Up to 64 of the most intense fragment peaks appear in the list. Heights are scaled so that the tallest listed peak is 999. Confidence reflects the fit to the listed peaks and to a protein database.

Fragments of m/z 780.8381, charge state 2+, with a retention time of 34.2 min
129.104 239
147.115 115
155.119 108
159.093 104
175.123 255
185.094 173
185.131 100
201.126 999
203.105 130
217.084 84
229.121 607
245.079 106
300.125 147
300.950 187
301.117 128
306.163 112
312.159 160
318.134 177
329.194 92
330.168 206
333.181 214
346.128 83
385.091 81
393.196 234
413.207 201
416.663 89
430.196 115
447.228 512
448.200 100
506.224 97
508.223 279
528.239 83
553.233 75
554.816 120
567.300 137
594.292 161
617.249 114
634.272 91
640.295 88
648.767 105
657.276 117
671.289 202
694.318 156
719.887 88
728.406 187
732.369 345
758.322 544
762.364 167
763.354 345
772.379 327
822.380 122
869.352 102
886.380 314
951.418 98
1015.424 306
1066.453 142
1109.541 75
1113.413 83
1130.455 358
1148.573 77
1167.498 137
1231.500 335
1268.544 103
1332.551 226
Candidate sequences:
1. DITTDEQSYDAM(ox)R (confidence 0.99)
Elemental formula: C62H97N17O28S; Calculated monoisotopic mass: 1559.6410 Da; Share of listed intensity explained: 59%; Cleavages seen: 10 of 12; Precursor neutral mass: 1559.662 Da; Order not shown by the fragments: D1-I2, A11-M12
Matched peaks: 175.123 y1, 393.196 y3, 508.223 y4, 671.289 y5, 758.322 y6, 886.380 y7, 1015.424 y8, 1130.455 y9, 1231.500 y10, 1332.551 y11, 229.121 b2, 330.168 b3, 329.194 y3-64, 694.318 y6-64, 822.380 y7-64, 869.352 y7-17, 1066.453 y9-64, 1167.498 y10-64, 1268.544 y11-64, 312.159 b3-18, 413.207 b4-18, 528.239 b5-18, 657.276 b6-18, 201.126 a2, 185.094 internal-TT-18, 203.105 internal-TT, 217.084 internal-TD, 245.079 internal-DE, 300.125 internal-TTD-18, 318.134 internal-TTD, 346.128 internal-TDE

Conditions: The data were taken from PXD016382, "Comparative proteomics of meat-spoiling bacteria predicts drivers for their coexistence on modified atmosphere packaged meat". Sample conditions: material: bacterial cells; medium: meat simulation medium; time: exponential growth phase. Protease used: trypsin. Acquisition details: instrument Q Exactive HF-X, fragmentation HCD.